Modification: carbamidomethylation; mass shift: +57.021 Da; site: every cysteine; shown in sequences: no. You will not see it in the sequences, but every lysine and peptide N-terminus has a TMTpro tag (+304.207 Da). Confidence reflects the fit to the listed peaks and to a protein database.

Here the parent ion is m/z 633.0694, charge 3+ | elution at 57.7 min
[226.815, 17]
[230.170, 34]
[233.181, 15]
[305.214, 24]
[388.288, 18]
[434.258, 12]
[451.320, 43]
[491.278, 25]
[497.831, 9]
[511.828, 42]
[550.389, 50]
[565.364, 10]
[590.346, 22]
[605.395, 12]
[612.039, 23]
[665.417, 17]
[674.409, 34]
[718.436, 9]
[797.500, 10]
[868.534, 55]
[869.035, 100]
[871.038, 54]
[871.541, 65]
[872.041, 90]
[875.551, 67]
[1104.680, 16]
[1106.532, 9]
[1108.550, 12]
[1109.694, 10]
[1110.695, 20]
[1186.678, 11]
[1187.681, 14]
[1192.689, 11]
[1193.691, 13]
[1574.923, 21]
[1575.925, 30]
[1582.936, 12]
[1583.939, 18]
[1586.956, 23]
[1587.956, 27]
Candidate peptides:
1. GEVKPLDVK: very high, 98%
Calculated mass: 1896.1866 Da
Mass error: -0.1 ppm
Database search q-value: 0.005
Termini: one end was not made by the enzyme
Order not shown by the fragments: G1-E2, P5-L6
Peak assignments:
305.214	cleaved tag
451.320	y(1)
491.278	b(2)
511.828	b(4)^2
550.389	y(2)
590.346	b(3)
665.417	y(3)
674.409	b(7)^2
875.551	y(5)

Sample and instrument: Protease used: trypsin. Measured on Orbitrap Fusion Lumos.